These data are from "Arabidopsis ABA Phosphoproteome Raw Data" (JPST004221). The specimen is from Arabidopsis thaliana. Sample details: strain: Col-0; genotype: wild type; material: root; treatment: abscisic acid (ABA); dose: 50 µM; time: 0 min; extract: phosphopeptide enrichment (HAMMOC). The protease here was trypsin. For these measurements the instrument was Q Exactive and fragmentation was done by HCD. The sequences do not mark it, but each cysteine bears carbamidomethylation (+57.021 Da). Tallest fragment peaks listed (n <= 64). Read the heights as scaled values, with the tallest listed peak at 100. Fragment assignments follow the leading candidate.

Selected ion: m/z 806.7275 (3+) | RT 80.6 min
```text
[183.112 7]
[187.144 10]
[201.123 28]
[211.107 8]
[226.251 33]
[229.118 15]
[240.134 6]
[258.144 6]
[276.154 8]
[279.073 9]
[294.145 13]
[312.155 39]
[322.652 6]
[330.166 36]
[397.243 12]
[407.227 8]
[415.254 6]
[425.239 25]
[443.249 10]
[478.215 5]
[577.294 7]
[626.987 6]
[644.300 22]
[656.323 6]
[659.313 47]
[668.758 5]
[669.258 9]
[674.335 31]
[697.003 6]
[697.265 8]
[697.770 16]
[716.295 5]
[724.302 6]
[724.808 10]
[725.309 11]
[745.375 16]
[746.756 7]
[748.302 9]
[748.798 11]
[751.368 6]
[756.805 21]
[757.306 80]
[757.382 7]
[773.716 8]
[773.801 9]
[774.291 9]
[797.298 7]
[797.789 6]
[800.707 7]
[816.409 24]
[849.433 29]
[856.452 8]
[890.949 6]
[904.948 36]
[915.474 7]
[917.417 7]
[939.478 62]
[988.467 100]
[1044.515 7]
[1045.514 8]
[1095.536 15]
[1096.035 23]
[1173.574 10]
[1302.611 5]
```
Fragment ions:
mz,ion
276.154,y_2
478.215,y_4
577.294,y_5
674.335,y_6
745.375,y_7
816.409,y_8
915.474,y_9
1044.515,y_10
1173.574,y_11
751.368,y_14^2
849.433,y_16^2
697.003,y_19^3
1095.536,y_20^2
229.118,b_2
330.166,b_3
443.249,b_4
988.467,b_9
258.144,y_2-18
656.323,y_6-18
890.949,y_17-98^2
939.478,y_18-98^2
211.107,b_2-18
312.155,b_3-18
425.239,b_4-18
201.123,a_2
415.254,a_4
240.134,int(AAP)
279.073,int(PT[+79.9663])
1045.514,y_10+i
1096.035,y_20^2+i
Best candidate: EVTIPT[+79.9663]PVAEKEEVAAPVSDEK
Confidence: 99%
Molecular formula: C102H169N24O41P | Calculated mass: 2417.1615 Da | Precursor mass error: -0.3 ppm | Matched intensity: 54% | Bonds covered: 15 of 21 | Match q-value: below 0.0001